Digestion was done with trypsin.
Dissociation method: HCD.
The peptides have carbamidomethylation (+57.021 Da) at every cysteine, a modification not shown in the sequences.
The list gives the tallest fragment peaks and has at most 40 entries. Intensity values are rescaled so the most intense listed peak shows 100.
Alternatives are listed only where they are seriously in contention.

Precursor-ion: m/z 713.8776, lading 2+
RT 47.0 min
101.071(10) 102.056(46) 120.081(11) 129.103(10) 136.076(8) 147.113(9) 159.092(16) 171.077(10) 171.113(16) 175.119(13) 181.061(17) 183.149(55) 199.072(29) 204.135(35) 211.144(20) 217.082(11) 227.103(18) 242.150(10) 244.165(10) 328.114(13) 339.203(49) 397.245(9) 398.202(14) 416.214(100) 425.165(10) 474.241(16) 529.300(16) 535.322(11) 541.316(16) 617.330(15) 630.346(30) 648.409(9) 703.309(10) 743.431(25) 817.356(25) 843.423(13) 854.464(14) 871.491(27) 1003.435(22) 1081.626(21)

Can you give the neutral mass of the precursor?
Computed: 1425.741 Da. Method: (m/z − 1.00728) × 2.

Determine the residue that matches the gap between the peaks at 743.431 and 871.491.
The gap is 128.060, which matches glutamine (Q), residue mass 128.059.

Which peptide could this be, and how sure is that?
ESEPIQITLPDGK
Reliability: 0.99

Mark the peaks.
Q immonium: 101.07
a1: 102.06
y1-H2O: 129.10
y1: 147.11
int PI-CO: 183.15
b2-H2O: 199.07
y2: 204.14
int PI: 211.14
b2: 217.08
int EP: 227.10
int IQ: 242.15
b3-H2O: 328.11
int PIQ: 339.20
y4-H2O: 398.20
y4: 416.21
b4-H2O: 425.17
y5: 529.30
y10++: 541.32
y6: 630.35
y7: 743.43
y8-NH3: 854.46
y8: 871.49
y10: 1081.63

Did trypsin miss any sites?
No.

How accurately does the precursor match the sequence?
Computed m/z 713.8748, giving +3.9 ppm error.

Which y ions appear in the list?
y1, y2, y4, y5, y6, y7, y8 and y10.

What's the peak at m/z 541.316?
m/z 541.316 is assigned as y10++, that is, the last 10 residues (PIQITLPDGK), charge 2+.